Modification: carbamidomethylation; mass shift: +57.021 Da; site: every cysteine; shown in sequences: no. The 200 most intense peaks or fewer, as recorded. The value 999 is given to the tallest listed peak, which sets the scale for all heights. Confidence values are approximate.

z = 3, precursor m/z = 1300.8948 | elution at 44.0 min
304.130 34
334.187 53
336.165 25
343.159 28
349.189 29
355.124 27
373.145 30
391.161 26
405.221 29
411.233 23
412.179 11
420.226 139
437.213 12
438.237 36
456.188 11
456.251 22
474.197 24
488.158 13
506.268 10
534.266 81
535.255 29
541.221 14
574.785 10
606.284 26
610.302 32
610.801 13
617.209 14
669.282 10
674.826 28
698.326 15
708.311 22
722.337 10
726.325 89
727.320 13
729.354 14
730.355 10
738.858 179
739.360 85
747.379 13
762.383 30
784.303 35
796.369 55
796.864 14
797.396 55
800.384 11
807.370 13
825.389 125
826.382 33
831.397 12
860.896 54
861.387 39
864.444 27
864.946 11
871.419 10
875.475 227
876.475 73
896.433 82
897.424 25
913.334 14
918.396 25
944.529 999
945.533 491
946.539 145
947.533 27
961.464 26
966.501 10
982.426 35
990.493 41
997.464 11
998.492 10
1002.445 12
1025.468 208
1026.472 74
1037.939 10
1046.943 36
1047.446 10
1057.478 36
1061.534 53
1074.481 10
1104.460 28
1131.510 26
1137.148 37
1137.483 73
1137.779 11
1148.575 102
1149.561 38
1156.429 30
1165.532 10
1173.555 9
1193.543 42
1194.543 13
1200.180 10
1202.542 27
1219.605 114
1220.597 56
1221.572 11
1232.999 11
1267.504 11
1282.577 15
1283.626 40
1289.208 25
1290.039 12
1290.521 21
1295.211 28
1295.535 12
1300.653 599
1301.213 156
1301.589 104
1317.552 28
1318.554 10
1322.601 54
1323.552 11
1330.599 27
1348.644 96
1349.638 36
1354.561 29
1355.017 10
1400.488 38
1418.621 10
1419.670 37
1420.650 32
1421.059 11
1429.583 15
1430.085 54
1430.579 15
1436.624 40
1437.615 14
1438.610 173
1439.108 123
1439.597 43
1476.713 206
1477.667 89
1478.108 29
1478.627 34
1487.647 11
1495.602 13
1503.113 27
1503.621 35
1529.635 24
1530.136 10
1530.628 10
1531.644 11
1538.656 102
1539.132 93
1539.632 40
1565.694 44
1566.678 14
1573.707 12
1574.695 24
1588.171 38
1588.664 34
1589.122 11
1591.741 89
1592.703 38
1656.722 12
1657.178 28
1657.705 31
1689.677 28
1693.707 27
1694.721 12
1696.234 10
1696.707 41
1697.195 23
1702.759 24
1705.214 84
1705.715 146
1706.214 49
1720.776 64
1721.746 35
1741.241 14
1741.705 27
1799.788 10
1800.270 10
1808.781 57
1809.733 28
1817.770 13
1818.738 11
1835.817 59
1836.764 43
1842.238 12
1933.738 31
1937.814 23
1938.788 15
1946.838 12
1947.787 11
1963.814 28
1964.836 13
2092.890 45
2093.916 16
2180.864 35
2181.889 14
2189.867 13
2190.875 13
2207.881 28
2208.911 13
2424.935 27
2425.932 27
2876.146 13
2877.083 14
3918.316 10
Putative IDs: {"TAMSTPHVAEPAENEQDEQDEN[+0.9840]GAEASADLRADAMAK": "secure"}
Modified residues: deamidation on N22; Monoisotopic mass: 3899.6698 Da; Intensity explained: 52%; Backbone bonds with an ion: 32 of 36; Protein's organism: Homo sapiens; Neutral mass: 3899.663 Da; Residues the ladder does not order: T1-M3, P11-A12, A36-K37
Assignments: {"349.189": "y3", "420.226": "y4", "535.255": "y5", "606.284": "y6", "762.383": "y7", "875.475": "y8", "438.237": "y8 2+", "990.493": "y9", "1061.534": "y10", "1148.575": "y11", "574.785": "y11 2+", "1219.605": "y12", "610.302": "y12 2+", "1348.644": "y13", "674.826": "y13 2+", "1419.670": "y14", "1476.713": "y15", "738.858": "y15 2+", "1591.741": "y16", "796.369": "y16 2+", "1720.776": "y17", "860.896": "y17 2+", "1835.817": "y18", "918.396": "y18 2+", "982.426": "y19 2+", "2092.890": "y20", "1046.943": "y20 2+", "2207.881": "y21", "1104.460": "y21 2+", "1232.999": "y23 2+", "1290.039": "y24 2+", "1354.561": "y25 2+", "2876.146": "y27", "1438.610": "y27 2+", "1503.113": "y28 2+", "1538.656": "y29 2+", "1588.171": "y30 2+", "1656.722": "y31 2+", "1705.214": "y32 2+", "304.130": "b3", "391.161": "b4", "726.325": "b7", "825.389": "b8", "896.433": "b9", "1025.468": "b10", "1193.543": "b12", "1322.601": "b13", "1436.624": "b14", "1565.694": "b15", "1693.707": "b16", "1808.781": "b17", "1937.814": "b18", "2180.864": "b20", "2424.935": "b22", "1741.241": "b33 2+", "1842.238": "b35 2+", "1573.707": "y16-H2O", "1574.695": "y16-NH3", "1702.759": "y17-H2O", "1817.770": "y18-H2O", "1818.738": "y18-NH3", "1946.838": "y19-NH3", "1037.939": "y20-H2O 2+", "1429.583": "y27-H2O 2+", "1430.085": "y27-NH3 2+", "1529.635": "y29-H2O 2+", "1696.234": "y32-H2O 2+", "1696.707": "y32-NH3 2+", "474.197": "b5-H2O", "708.311": "b7-H2O", "807.370": "b8-H2O", "1418.621": "b14-H2O", "698.326": "a7", "797.396": "a8", "1295.211": "precursor-NH3 3+", "334.187": "internal-PHV", "336.165": "internal-TPH", "405.221": "internal-PHVA", "412.179": "internal-PAEN", "437.213": "internal-HVAE", "456.251": "internal-ADLR", "488.158": "internal-DEQD", "534.266": "internal-PHVAE", "541.221": "internal-PAENE", "669.282": "internal-PAENEQ", "610.801": "y12 2+ 13C", "739.360": "y15 2+ 13C", "796.864": "y16 2+ 13C", "876.475": "y8 13C", "1026.472": "b10 13C", "1047.446": "y20 2+ 13C", "1194.543": "b12 13C", "1295.535": "precursor-NH3 3+ 13C", "1349.638": "y13 13C", "1430.579": "y27-NH3 2+ 13C", "1439.108": "y27 2+ 13C", "1439.597": "y27 2+ 13C2", "1503.621": "y28 2+ 13C", "1530.136": "y29-H2O 2+ 13C", "1530.628": "y29-H2O 2+ 13C2", "1588.664": "y30 2+ 13C", "1694.721": "b16 13C", "1697.195": "y32-NH3 2+ 13C", "1705.715": "y32 2+ 13C", "1706.214": "y32 2+ 13C2", "2425.932": "b22 13C"}

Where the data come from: Sample species: Homo sapiens. The proteins underwent trypsin digestion. The spectra were recorded with HCD fragmentation.